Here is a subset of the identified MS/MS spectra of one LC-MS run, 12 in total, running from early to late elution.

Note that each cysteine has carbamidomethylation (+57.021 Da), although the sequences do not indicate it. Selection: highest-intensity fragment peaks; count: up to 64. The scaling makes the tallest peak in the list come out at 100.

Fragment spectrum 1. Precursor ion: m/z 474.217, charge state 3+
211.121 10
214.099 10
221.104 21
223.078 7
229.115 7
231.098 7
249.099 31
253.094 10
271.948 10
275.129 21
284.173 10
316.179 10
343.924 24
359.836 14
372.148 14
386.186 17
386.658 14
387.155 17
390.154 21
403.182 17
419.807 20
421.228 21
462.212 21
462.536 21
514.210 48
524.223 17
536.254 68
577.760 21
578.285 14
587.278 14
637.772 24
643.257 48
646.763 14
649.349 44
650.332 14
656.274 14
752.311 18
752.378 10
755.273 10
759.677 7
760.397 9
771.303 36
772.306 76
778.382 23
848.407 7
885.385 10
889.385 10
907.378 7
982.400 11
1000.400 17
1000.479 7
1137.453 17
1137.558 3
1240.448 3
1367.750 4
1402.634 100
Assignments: y2 +HK (284.173), y3 +H (421.228), y3^2 (211.121), y4 +D (536.254), y5 +I (649.349), y6 +E (778.382), b2 +[Gln->pyro-Glu]-QH (249.099), b4 +HQ (514.210), b5 +E (643.257), b6 +E (772.306), b6^2 (386.658), b7 +I (885.385), b8 +D (1000.400), b9 +H (1137.453), b10^2 +H (637.772), y9-H2O^2 (577.760), b6-NH3 (755.273), b8-H2O (982.400), a2 (221.104), internal DH (253.094), internal DHH (390.154), internal HHQ (403.182)
Peptide: [Gln->pyro-Glu]-QHHQEEIDHHK
Confidence: confident
Theoretical neutral mass: 1419.6280 Da | Order not shown by the fragments: Q1-H2, H3-Q4

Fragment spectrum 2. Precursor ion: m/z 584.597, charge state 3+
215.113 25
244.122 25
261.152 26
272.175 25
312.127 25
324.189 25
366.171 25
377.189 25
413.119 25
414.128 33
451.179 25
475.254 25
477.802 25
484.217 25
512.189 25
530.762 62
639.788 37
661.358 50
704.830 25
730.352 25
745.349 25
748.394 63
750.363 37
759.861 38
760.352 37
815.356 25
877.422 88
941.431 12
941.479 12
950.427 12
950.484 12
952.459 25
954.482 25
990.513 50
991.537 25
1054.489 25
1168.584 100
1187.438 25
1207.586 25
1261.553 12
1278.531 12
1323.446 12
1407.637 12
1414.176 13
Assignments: y6 (661.358), y7 +S (748.394), y8 +E (877.422), y9 +L (990.513), y11 +GC (1207.586), y13 +EA (1407.637), y12-NH3 (1261.553)
Peptide: SEQEAGCLESAEEGKK
Confidence: fairly confident
Theoretical neutral mass: 1750.7680 Da | Order not shown by the fragments: S1-Q3, E4-A5, G6-C7, A11-K16

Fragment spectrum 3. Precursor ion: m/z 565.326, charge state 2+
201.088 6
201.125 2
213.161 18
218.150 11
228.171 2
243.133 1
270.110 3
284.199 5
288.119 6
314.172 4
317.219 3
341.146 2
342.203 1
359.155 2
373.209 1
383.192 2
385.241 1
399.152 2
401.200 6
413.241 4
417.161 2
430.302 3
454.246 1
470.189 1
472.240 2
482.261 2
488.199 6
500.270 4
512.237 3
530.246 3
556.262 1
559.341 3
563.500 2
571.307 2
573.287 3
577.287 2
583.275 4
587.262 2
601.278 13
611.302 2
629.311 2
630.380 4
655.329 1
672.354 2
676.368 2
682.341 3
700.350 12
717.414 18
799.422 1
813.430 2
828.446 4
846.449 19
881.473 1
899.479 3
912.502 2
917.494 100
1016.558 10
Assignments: y2 +KA (218.150), y3 +V (317.219), y4 +L (430.302), y5 +E (559.341), y6 +A (630.380), y7 +S (717.414), y8 +E (846.449), y9 +A (917.494), y10 +V (1016.558), b2 +LV (213.161), b3 +A (284.199), b4 +E (413.241), b5 +S (500.270), b6 +A (571.307), b7 +E (700.350), b8 +L (813.430), b9 +V (912.502), y2-NH3 (201.125), y8-H2O (828.446), y9-H2O (899.479), b5-H2O (482.261), b7-H2O (682.341), a4 (385.241), a7 (672.354), internal AE (201.088), internal VK (228.171), internal EL (243.133), internal AES-H2O (270.110), internal AES (288.119), internal AEL (314.172), internal ELV (342.203), internal AESA (359.155), internal SAEL (401.200), internal ESAE (417.161)
Peptide: LVAESAELVKA
Confidence: confident
Theoretical neutral mass: 1128.6390 Da | Order not shown by the fragments: K10-A11

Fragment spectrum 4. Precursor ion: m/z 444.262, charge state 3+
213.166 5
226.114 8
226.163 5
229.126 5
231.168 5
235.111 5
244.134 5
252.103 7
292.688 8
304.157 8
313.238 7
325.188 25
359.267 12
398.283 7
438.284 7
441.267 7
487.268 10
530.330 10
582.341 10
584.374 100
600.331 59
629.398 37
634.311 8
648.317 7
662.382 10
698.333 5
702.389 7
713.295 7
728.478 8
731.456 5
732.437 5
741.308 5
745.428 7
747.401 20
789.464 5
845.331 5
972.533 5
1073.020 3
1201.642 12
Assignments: y3 +VIK (359.267), y5 +PQ (584.374), y5^2 (292.688), y6 +F (731.456), b6 (600.331), b7 +F (747.401), b9 +PQ (972.533), internal PQV (325.188)
Peptide: SDKGVLFPQVIK
Confidence: fairly confident
Theoretical neutral mass: 1329.7656 Da | Order not shown by the fragments: S1-L6, P8-Q9, V10-K12

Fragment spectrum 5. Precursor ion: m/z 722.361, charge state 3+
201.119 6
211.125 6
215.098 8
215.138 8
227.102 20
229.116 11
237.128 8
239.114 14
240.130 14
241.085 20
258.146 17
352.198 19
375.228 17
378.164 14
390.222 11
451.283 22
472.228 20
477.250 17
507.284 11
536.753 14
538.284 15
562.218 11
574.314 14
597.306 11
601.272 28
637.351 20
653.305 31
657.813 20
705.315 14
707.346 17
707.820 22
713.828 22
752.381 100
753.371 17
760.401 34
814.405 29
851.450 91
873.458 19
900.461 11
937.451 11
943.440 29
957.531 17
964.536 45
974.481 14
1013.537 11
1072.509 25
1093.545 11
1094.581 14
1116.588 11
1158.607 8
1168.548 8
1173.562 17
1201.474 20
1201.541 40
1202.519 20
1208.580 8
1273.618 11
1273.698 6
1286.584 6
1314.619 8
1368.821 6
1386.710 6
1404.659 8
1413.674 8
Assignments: y3 +VEK (375.228), y4 +Y (538.284), y5 +D (653.305), y6 +V (752.381), y7 +V (851.450), y8 +L (964.536), b7 (814.405), b8 +E (943.440), b8^2 (472.228), b9 +E (1072.509), b9^2 (536.753), b10 +E (1201.541), b10^2 (601.272), b11 +L (1314.619), b11^2 (657.813), b12 +V (1413.674), b12^2 (707.346), y2-H2O (258.146), internal VE (229.116), internal VDY (378.164)
Peptide: KLRGEDDEEELVVDYVEK
Confidence: confident
Theoretical neutral mass: 2164.0536 Da | Order not shown by the fragments: K1-D7, V16-K18

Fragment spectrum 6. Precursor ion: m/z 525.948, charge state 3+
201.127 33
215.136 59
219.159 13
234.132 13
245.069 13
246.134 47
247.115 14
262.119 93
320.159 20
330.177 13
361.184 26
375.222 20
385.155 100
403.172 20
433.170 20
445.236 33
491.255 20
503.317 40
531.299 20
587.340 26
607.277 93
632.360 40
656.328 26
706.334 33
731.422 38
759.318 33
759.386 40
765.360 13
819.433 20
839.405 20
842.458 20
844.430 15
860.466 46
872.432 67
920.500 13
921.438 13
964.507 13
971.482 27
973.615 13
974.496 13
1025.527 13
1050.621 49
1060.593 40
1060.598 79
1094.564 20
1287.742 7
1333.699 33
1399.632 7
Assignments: y4 (503.317), y5 +E (632.360), y6 +V (731.422), y7 +E (860.466), y9 +SL (1060.593), y10^2 +I (587.340), y11 +C (1333.699), y11^3 (445.236), b3 +ELC (403.172), y7-H2O (842.458), b3-H2O (385.155), a2 (215.136)
Peptide: ELCISLEVEDLKK
Confidence: confident
Theoretical neutral mass: 1574.8226 Da | Order not shown by the fragments: E1-L2, S5-L6, D10-K13

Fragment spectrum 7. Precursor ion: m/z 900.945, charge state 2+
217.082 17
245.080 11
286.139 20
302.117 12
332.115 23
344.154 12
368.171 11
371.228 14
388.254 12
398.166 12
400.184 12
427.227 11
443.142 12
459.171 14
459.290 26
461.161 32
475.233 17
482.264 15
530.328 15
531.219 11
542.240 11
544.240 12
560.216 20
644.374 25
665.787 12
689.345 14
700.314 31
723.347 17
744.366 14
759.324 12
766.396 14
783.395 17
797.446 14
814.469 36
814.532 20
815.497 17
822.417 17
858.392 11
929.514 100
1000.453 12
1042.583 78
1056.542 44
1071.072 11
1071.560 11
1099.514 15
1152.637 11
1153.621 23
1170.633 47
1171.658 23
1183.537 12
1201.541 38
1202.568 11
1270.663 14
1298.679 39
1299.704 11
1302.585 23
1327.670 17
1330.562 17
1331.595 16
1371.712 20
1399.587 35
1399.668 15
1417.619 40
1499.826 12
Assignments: y5 (723.347), y6 +V (822.417), y8 +PH (1056.542), y10 +LT (1270.663), y11 +T (1371.712), b2 +[Acetyl]-MQ (302.117), b4 +QT (531.219)
Peptide: [Acetyl]-MQQTLTPHVYWAQR
Confidence: fairly confident
Theoretical neutral mass: 1799.8777 Da | Order not shown by the fragments: M1-Q2, L5-T6, P7-H8, Y10-R14

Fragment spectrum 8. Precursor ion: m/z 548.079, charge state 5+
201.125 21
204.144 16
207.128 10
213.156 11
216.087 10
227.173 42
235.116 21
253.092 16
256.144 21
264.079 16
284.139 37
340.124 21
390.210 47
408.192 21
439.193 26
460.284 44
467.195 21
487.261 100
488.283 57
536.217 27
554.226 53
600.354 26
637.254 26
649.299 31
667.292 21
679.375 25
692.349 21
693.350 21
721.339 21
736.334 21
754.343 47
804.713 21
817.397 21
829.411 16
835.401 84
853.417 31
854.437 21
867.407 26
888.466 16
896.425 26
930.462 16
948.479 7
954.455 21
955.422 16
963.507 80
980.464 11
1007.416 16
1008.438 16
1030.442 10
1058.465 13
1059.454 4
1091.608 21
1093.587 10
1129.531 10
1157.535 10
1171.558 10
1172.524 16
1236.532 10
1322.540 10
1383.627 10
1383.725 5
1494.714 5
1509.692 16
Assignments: y3 +WGK (390.210), y4 +P (487.261), y5 +I (600.354), y8 +PHE (963.507), y9 +K (1091.608), y13^2 (829.411), b2 +LI (227.173), b6 (693.350), internal DHS (340.124)
Peptide: LIVDDHSISVFQCMKPHEIPWGK
Confidence: fairly confident
Theoretical neutral mass: 2735.3564 Da | Order not shown by the fragments: V3-H6, S7-V10, F11-M14, P16-E18, W21-K23

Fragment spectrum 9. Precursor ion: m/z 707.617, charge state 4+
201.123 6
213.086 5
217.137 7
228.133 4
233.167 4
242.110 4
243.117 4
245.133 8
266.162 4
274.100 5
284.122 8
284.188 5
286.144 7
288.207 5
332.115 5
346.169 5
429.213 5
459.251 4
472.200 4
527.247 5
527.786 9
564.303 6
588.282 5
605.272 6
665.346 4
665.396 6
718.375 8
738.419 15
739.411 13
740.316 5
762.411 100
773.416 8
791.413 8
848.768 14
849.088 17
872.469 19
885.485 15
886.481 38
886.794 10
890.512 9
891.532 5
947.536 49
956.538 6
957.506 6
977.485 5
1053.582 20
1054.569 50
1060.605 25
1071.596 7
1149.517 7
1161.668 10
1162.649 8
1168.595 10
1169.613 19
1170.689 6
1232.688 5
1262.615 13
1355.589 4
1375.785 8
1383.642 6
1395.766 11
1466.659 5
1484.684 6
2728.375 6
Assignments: y4 (564.303), y6 +PT (762.411), y7 +K (890.512), y8 +G (947.536), y9 +L (1060.605), y10 +T (1161.668), y11 +A (1232.688), y12 +Y (1395.766), y21^3 (791.413), y23^3 +GD (848.768), y25 +AL (2728.375), b10-H2O (957.506)
Peptide: VALGDTSAIFRGEDYATLGKPTFLER
Confidence: fairly confident
Theoretical neutral mass: 2826.4552 Da | Order not shown by the fragments: A2-L3, G4-D5, T6-D14, P21-T22, F23-R26

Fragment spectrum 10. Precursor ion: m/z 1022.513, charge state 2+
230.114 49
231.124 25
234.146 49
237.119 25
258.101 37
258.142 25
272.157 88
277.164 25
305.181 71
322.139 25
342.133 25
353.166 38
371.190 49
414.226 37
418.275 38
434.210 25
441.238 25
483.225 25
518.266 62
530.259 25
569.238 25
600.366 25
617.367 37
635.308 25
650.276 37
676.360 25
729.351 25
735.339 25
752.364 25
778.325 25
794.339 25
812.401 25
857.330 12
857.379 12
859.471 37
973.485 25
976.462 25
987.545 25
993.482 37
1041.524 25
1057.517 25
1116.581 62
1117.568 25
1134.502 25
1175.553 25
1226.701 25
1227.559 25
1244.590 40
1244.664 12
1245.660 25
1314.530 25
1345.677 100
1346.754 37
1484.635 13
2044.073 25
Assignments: y2 +SK (234.146), y3 +A (305.181), y6 +QAL (617.367), y9 +QLE (987.545), y10 +E (1116.581), y11 +Q (1244.664), y12 +T (1345.677), b3 +SAI (272.157), b5-H2O (518.266), internal EQL (371.190)
Peptide: SAIYTYTQEQLEQALASK
Confidence: fairly confident
Theoretical neutral mass: 2043.0161 Da | Order not shown by the fragments: S1-I3, Y4-Y6, Q10-E12, Q13-L15, S17-K18

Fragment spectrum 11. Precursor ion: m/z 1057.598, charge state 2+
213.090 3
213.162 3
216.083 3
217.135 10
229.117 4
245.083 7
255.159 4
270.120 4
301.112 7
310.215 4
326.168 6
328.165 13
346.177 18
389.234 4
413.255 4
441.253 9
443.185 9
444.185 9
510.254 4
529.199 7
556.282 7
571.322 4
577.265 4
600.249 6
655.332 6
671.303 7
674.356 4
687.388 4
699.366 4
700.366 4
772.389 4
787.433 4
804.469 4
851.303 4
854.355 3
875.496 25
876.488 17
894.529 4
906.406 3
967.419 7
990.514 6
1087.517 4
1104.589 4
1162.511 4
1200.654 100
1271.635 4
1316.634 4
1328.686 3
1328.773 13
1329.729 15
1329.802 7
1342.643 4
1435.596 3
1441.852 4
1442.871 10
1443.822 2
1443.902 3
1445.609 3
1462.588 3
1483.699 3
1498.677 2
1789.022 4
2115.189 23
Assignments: y8 (804.469), y9 +A (875.496), y10 +D (990.514), y12 +PL (1200.654), y13 +K (1328.773), y14 +I (1441.852), b2 +VI (213.162), y8-NH3 (787.433), b6-H2O (655.332), internal PFT (346.177)
Peptide: VIDPFTIKPLDAATIVSSAR
Confidence: fairly confident
Theoretical neutral mass: 2113.1783 Da | Order not shown by the fragments: V1-I2, D3-T6, P9-L10, A13-R20

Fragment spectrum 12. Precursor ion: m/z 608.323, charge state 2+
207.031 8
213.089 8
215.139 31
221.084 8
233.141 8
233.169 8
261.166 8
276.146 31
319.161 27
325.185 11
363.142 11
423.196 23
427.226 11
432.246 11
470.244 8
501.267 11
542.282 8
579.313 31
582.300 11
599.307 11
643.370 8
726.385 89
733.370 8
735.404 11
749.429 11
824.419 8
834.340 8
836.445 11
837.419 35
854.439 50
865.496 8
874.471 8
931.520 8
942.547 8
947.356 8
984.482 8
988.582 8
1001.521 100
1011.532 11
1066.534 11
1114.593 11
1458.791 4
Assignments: y3 +GDK (319.161), y4 +L (432.246), y5 +F (579.313), y6 +F (726.385), y7 +Q (854.439), y9 +LF (1114.593), b2 +TL (215.139), y7-NH3 (837.419), y8-NH3 (984.482)
Peptide: TLFQFFLGDK
Confidence: confident
Theoretical neutral mass: 1214.6336 Da | From protein: Galactosidase, beta 1-like (glb1l, A0A8K9XPJ7) | Order not shown by the fragments: G8-K10

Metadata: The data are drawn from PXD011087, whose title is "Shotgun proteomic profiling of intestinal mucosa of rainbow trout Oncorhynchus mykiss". This one is from Oncorhynchus mykiss. The sample: material: posterior intestinal mucosa; treatment: Yersinia ruckeri biotype 1 (CSF007-82) bath exposure; time: 3 days post exposure; extract: FASP tryptic digest. The proteins had been digested by trypsin. Spectrometer: TripleTOF 5600.